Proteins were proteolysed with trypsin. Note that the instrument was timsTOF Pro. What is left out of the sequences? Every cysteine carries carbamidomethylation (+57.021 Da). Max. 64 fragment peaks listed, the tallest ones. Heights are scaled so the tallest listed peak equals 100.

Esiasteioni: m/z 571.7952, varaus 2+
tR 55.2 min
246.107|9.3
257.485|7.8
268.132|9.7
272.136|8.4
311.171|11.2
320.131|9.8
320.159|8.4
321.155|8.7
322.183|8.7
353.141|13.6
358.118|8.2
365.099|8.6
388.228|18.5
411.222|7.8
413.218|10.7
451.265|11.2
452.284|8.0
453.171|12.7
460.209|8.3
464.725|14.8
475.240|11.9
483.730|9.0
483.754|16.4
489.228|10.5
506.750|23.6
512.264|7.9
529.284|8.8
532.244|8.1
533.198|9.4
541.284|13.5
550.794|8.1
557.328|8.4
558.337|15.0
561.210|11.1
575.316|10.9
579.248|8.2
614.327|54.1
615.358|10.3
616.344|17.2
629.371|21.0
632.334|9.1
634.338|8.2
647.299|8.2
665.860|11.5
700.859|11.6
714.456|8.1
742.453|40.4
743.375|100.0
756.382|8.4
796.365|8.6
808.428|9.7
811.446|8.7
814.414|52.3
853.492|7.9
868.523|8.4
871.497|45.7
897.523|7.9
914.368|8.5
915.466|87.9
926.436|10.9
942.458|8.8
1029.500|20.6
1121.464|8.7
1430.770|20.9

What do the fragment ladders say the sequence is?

The precursor's neutral mass is 1141.576 Da, given m/z 571.7952 and charge 2+.

y ions: C-terminus first, starting mass water plus a proton (19.018):
y 451.265: +432.247 = an open gap
y 614.327: +163.062 = Y
y 743.375: +129.048 = E
y 814.414: +71.039 = A
y 915.466: +101.052 = T
y 1029.500: +114.034 = N
How far from the last y ion to MH+? 113.08 = L/I

Together the steps give LNTAEY[432.247 Da], with each open stretch written as its mass. I and L are not distinguished.

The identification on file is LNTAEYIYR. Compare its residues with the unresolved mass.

The gap of 432.247 is IYR, calculated 432.249.
Peptide mass: 1141.577 Da (calculated).

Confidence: secure, 99%
Labelled peaks: 311.171 is b3-H2O, 321.155 is y2-NH3, 451.265 is y3, 506.750 is y8-NH3 2+, 614.327 is y4, 743.375 is y5, 814.414 is y6, 915.466 is y7, 1029.500 is y8